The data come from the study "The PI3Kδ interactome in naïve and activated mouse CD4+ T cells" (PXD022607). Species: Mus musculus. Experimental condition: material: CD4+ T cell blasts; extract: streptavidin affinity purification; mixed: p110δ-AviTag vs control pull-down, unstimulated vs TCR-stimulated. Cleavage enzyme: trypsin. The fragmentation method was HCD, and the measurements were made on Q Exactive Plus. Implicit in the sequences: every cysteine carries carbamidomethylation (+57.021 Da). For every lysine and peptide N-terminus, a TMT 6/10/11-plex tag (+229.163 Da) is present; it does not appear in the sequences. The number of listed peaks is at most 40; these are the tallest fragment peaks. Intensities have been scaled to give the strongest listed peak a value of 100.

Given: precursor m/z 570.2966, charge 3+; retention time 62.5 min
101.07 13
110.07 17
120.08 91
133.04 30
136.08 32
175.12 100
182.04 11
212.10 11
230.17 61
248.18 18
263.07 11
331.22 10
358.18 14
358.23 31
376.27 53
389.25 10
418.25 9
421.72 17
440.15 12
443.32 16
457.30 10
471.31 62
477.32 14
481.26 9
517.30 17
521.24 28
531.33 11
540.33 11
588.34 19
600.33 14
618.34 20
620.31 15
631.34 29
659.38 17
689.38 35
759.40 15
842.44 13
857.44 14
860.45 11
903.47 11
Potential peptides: {"TWTAVDM[+15.9949]AAQITR": "confident"}
Theoretical neutral mass: 1707.8817 Da; Precursor error: -8.0 ppm; Bonds covered: 8 of 12; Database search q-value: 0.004; Measured neutral mass: 1707.868 Da; Residues whose order the peaks leave open: W2-T3, V5-D6, A9-Q10, I11-T12
Fragment matches: 101.07 [immonium Q], 175.12 [y1], 230.17 [intact tag], 331.22 [b1], 389.25 [y3], 588.34 [y5], 600.33 [b3-H2O], 618.34 [b3], 659.38 [y6], 689.38 [b4], 857.44 [y8-CH4SO], 903.47 [b6]